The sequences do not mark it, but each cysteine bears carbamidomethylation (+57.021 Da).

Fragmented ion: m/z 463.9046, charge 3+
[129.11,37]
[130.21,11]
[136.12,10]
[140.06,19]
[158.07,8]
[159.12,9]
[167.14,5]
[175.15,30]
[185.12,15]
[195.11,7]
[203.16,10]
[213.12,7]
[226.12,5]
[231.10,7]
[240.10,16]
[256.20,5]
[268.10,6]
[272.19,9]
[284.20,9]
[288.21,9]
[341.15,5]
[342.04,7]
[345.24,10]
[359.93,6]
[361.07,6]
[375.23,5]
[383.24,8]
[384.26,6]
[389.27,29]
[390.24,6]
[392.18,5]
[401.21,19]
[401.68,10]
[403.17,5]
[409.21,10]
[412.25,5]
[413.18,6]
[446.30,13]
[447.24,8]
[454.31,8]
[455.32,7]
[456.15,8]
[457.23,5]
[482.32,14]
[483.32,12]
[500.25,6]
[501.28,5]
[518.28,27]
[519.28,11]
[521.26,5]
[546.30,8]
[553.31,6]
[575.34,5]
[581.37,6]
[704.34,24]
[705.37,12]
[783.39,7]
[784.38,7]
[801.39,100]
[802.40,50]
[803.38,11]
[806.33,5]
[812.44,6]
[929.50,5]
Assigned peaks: 175.15 is y1+; 288.21 is y2+; 389.27 is y3+; 195.11 is y3++; 518.28 is y4+; 704.34 is y5+; 801.39 is y6+; 401.21 is y6++; 929.50 is y7+; 231.10 is b2+; 158.07 is y1-NH3+; 500.25 is y4-H2O+; 783.39 is y6-H2O+; 784.38 is y6-NH3+; 213.12 is b2-H2O+; 203.16 is a2+; 159.12 is imm. W; 390.24 is y3+ iso1; 519.28 is y4+ iso1; 705.37 is y5+ iso1; 802.40 is y6+ iso1
Top candidate: ETTEKPWETLR [99%]
Mods: none
Formula: C61H96N16O21
Monoisotopic mass: 1388.6936 Da
Precursor mass error: -1.2 ppm
Share of listed intensity explained: 51%
Source protein: Peptidase S9, prolyl oligopeptidase active site region (Tery_2052, Q113N1)
Protein positions: 195-205

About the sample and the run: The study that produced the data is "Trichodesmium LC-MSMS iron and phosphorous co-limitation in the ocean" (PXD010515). The sample under study is from Trichodesmium erythraeum IMS101. The sample: strain: IMS101. Proteins were cut into peptides with trypsin. The spectra were recorded on Orbitrap Fusion. Fragment masses are of low resolution, good to about 0.5 m/z.